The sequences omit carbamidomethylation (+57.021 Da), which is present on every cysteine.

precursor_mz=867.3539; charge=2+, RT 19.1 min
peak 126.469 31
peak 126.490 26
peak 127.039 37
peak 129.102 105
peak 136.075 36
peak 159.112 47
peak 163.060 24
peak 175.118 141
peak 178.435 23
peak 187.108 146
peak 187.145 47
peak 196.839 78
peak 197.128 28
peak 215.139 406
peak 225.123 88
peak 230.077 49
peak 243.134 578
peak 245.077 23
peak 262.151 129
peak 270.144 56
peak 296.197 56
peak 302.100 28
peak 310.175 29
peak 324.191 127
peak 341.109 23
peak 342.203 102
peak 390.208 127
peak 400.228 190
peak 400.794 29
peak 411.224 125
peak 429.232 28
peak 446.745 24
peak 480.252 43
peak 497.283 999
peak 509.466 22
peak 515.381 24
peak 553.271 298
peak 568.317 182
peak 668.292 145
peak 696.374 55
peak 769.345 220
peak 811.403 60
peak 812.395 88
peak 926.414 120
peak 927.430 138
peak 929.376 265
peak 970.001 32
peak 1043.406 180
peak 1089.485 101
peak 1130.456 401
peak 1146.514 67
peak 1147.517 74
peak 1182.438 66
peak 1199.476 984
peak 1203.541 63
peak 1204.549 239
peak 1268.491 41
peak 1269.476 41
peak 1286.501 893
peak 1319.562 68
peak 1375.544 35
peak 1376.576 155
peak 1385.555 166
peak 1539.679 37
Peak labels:
imm(Y) 136.075
y1 175.118
b3 230.077
int(GDE) 302.100
b4-H2O 341.109
y4 400.228
y5-NH3 480.252
y5 497.283
y6 568.317
y7 696.374
y8 811.403
y9 926.414
y10 1089.485
y11 1146.514
y11 isotope 1147.517
y12 1203.541
Peptide call: GGDEGDGGYDDQAPPGAR
Certainty: 0.99
Alternative assignments: none found
Elemental formula: C69H100N22O31
Monoisotopic mass: 1732.6925 Da
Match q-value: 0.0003
From protein: Proteasome inhibitor PI31 subunit (SMACR_12851, A0A8S8ZTG3)
Organism: Sordaria macrospora

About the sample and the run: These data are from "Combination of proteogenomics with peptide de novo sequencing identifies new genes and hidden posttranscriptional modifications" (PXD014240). The sample comes from Sordaria macrospora. Recorded for this sample: strain: R19027 (wild type); genotype: wild type; genome: PRJNA391581; material: mycelium; time: 7 days; medium: BMM liquid medium; method: trypsin digestion, pH 8. Digestion of the proteins employed trypsin.